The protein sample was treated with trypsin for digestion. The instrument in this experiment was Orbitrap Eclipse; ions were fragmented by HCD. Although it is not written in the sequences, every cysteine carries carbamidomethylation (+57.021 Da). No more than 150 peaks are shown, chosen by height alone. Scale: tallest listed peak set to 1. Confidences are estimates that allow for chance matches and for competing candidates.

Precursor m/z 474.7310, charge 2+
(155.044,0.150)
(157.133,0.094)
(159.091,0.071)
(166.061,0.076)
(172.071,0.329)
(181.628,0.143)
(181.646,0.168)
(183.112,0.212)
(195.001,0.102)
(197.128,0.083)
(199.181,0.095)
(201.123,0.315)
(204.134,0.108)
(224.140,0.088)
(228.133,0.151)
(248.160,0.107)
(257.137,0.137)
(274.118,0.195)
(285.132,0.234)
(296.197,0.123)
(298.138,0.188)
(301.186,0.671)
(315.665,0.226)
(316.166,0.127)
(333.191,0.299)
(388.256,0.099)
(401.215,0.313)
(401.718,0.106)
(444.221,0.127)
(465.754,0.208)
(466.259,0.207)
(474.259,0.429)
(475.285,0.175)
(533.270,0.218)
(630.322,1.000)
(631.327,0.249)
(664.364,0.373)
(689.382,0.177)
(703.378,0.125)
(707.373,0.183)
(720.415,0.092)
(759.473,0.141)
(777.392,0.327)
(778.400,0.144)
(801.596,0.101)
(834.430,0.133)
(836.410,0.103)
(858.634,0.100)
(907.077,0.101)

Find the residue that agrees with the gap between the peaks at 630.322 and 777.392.
Subtraction gives 147.070, which matches the residue mass of phenylalanine (F) (147.068).

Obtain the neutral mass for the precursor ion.
Neutral mass = 2 × (m/z − 1.00728) = 947.447 Da.

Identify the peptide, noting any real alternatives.
GNFPAEWK
Reliability: 98%

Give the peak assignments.
* 333.191 = y2
* 533.270 = y4
* 630.322 = y5
* 315.665 = y5^2+
* 777.392 = y6
* 172.071 = b2
* 444.221 = y3-H2O
* 155.044 = b2-NH3
* 298.138 = internal PAE
* 316.166 = internal FPA
* 159.091 = W immonium
* 631.327 = y5 M+1
* 778.400 = y6 M+1